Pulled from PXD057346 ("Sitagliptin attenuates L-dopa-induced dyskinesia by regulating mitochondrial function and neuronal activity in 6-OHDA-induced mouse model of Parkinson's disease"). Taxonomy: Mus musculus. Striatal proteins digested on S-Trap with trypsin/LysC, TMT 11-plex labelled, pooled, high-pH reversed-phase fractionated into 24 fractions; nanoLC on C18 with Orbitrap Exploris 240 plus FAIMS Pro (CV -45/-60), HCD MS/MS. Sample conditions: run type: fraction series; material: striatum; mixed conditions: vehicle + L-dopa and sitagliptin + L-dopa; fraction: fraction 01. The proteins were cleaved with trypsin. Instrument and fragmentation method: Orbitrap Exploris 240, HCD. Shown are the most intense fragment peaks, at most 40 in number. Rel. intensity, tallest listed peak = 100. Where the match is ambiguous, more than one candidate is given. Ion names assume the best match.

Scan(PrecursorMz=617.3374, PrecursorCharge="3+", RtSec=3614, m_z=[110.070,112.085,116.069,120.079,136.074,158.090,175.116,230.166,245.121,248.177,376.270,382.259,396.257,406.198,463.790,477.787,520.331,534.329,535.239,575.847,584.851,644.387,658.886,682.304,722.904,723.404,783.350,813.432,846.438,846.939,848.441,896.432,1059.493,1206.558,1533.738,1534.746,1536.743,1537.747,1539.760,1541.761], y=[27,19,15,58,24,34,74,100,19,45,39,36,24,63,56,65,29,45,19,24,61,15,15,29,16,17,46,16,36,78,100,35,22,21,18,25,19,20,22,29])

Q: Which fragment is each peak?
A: y1 +R = 175.116 | y4 +GSS = 406.198 | y5 +E = 535.239 | y6 +F = 682.304 | y7 +T = 783.350 | y8 +L = 896.432 | y9 +Y = 1059.493 | y10 +F = 1206.558 | b3²⁺ +(tmt)-GK(tmt)F = 396.257 | b4²⁺ +Y = 477.787 | b5²⁺ +L = 534.329 | b6²⁺ +T = 584.851 | b8²⁺ +FE = 722.904 | y1-NH3 = 158.090 | y2-NH3 = 245.121 | b6-H2O²⁺ = 575.847 | imm(R-NH3) = 112.085 | imm(F) = 120.079 | imm(Y) = 136.074 | tag ion = 230.166 | b8²⁺ M+1 = 723.404

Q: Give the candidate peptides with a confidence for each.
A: (tmt)-GK(tmt)FYLTFEGSSR 99%

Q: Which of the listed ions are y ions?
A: y1, y4, y5, y6, y7, y8, y9 and y10.